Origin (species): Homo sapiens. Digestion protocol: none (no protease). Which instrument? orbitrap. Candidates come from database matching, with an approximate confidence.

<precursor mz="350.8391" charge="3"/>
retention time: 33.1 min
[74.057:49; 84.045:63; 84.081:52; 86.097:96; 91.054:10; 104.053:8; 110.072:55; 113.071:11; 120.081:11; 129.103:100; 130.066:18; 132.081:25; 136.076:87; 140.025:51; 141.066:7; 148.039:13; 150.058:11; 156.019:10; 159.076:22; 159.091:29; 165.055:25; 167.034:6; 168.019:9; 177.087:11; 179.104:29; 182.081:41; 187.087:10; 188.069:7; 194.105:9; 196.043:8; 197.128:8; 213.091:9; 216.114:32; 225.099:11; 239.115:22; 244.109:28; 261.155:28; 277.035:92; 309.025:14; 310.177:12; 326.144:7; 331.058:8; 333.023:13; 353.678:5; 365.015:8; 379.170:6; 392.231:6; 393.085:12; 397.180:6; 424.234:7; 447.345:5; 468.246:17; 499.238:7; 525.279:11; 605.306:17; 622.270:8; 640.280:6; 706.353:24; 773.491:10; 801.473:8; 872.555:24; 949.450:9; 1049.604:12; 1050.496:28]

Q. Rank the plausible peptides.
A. TGWTHSAKY
Probability: 99%
Alternatives: none

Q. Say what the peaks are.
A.
immonium K-NH3: 84.081
immonium H: 110.072
immonium Y: 136.076
b2-H2O: 141.066
b2: 159.076
immonium W: 159.091
y1: 182.081
y2: 310.177
int THS: 326.144
y6^2+: 353.678
int HSAK: 424.234
y4: 468.246
y5: 605.306
y6: 706.353
y8: 949.450
precursor: 1050.496

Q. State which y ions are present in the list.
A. y1, y2, y4, y5, y6 and y8.

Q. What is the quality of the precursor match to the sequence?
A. Theoretical m/z 350.8383; mass error +2.3 ppm.